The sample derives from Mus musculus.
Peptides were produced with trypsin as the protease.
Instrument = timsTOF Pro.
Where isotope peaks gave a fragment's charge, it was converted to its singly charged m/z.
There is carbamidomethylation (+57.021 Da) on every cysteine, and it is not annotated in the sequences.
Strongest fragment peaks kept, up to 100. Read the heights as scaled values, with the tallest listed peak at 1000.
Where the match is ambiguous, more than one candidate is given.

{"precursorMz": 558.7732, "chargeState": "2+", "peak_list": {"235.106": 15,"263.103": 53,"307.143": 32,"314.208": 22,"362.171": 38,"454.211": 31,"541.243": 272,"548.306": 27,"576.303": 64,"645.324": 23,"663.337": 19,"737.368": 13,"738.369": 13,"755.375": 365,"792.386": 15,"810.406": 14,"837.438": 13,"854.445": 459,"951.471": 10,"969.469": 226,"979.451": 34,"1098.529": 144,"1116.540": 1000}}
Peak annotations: y2+ 307.143, y3+ 454.211, y4+ 541.243, y5+ 755.375, y6+ 854.445, y7+ 969.469, b2+ 263.103, b3+ 362.171, b4+ 576.303, b5+ 663.337, b6+ 810.406, y5-H2O+ 737.368, y7-H2O+ 951.471, b5-H2O+ 645.324, b6-H2O+ 792.386, a2+ 235.106, a4+ 548.306, precursor+ 1116.540, internal VK[+86.0368] 314.208
Candidates:
#1 FDVK[+86.0368]SFCK: fairly high
PTMs: hydroxyisobutyrylation on K4 | Calculated mass: 1115.5321 Da | Error: -0.3 ppm | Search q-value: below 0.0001 | Source protein: Lumican (Lum, P51885) | Taxon: Mus musculus | Stretches of unproven order: C7-K8